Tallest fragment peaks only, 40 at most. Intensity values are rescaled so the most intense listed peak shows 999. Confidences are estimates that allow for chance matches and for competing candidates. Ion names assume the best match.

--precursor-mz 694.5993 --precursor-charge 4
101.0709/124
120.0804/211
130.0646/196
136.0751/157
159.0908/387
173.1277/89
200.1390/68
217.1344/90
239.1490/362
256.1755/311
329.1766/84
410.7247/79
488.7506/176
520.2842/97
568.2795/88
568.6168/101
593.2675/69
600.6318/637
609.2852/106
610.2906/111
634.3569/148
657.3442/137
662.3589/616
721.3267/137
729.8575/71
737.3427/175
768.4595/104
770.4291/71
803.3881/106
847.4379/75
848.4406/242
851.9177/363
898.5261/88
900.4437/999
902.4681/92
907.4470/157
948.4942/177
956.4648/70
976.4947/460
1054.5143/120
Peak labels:
| m/z | ion |
|---|---|
| 900.4437 | y15^2 |
| 600.6318 | y15^3 |
| 662.3589 | b6 |
| 976.4947 | b8 |
| 159.0908 | Imm-W |
| 851.9177 | y14^2 |
| 239.1490 | b2-NH3 |
| 256.1755 | b2 |
| 848.4406 | b7 |
| 120.0804 | b2-NH3^2 |
| 948.4942 | a8 |
| 488.7506 | b8^2 |
| 721.3267 | internal PPPDWQ |
| 657.3442 | y5 |
| 101.0709 | Imm-Q |
| 803.3881 | y13^2 |
| 568.6168 | y14^3+i |
| 520.2842 | y4 |
| 898.5261 | y7 |
| 568.2795 | y14^3 |
| 329.1766 | y5^2 |
| 729.8575 | y12^2 |
| 770.4291 | y6 |
| 593.2675 | internal PPPDW |
Sequence: VRPPPDWQPPFAC[+57.0215]DVDKLHFTPR (99%)
Chemical formula: C128H187N35O33S; Calculated monoisotopic mass: 2774.3751 Da; Error: -2.5 ppm; Cleavages seen: 11 of 22; Organism: Homo sapiens; Order not shown by the fragments: V1-R2, P3-D6, A12-D16, F20-R23

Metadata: The sample originates from Homo sapiens. The sample: extract: whole proteome; method: triplex SILAC (light/medium/heavy), basic reversed-phase fractionation, Q Exactive; silac mix: light lenalidomide 1 uM, medium lenalidomide 10 uM, heavy DMSO; fraction: 19. Digestion protease: trypsin. Frag. method: HCD.